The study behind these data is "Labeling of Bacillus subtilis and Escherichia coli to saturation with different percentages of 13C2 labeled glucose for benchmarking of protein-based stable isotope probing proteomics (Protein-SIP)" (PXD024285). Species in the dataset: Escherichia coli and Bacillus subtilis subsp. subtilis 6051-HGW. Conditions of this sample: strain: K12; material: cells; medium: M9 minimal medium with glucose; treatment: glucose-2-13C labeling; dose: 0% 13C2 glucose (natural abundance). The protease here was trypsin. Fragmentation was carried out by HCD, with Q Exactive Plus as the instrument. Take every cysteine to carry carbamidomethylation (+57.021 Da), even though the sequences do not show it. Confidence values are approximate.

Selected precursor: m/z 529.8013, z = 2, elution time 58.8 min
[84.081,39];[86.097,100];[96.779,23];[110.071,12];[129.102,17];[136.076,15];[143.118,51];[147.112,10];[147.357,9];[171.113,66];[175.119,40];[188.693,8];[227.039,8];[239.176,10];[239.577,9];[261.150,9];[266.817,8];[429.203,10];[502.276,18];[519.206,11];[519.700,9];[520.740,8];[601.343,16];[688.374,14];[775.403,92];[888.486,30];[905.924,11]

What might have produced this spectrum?
VALSSVAQGAR [99%]

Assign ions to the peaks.
y1: 175.119
y5: 502.276
y6: 601.343
y7: 688.374
y8: 775.403
y9: 888.486
b2: 171.113
a2: 143.118
imm L/I: 86.097